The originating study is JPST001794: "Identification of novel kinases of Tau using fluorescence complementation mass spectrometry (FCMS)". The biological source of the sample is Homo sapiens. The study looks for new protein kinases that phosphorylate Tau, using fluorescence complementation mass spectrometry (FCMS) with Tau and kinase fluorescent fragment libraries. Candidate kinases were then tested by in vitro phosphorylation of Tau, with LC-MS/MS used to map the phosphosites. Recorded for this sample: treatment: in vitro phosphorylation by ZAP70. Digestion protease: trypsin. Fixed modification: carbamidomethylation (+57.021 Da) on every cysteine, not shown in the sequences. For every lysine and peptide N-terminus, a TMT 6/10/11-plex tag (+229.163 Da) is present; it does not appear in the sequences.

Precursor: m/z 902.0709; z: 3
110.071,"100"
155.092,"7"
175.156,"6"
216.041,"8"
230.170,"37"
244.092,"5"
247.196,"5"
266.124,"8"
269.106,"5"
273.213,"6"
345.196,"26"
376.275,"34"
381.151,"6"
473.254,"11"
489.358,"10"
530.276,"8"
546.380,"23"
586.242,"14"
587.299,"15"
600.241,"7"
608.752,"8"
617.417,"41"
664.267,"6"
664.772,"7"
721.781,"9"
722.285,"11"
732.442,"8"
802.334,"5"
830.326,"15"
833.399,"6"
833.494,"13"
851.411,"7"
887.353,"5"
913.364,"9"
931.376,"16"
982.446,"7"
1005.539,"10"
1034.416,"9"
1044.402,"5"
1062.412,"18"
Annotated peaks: [(110.071, "imm. H"), (216.041, "imm. Y(ph)"), (230.170, "whole tag"), (244.092, "int(QD)"), (266.124, "int(HQ)"), (269.106, "int(MH)"), (345.196, "b1"), (376.275, "y1"), (381.151, "int(HQD)"), (473.254, "b2"), (489.358, "y2"), (530.276, "b3"), (546.380, "y3"), (587.299, "b4"), (600.241, "b8++"), (617.417, "y4"), (664.267, "b9++"), (664.772, "b9++ M+1"), (721.781, "b10++"), (722.285, "b10++ M+1"), (732.442, "y5"), (802.334, "a5"), (830.326, "b5"), (833.494, "y6"), (913.364, "b6-H2O"), (931.376, "b6"), (1005.539, "y8"), (1034.416, "a7"), (1044.402, "b16++"), (1062.412, "b7")]
Candidate: DQGGY[+79.9663]TMHQDQEGDTDAGLK (0.99)
PTMs: phosphorylation on Y5; Molecular formula: C103[13C]8H173N28[15N]2O44PS; Precursor mass error: +0.7 ppm; Bond coverage: 17 of 19; From protein: Microtubule-associated protein tau (MAPT, P10636); Protein's organism: Homo sapiens; Observed mass: 2703.191 Da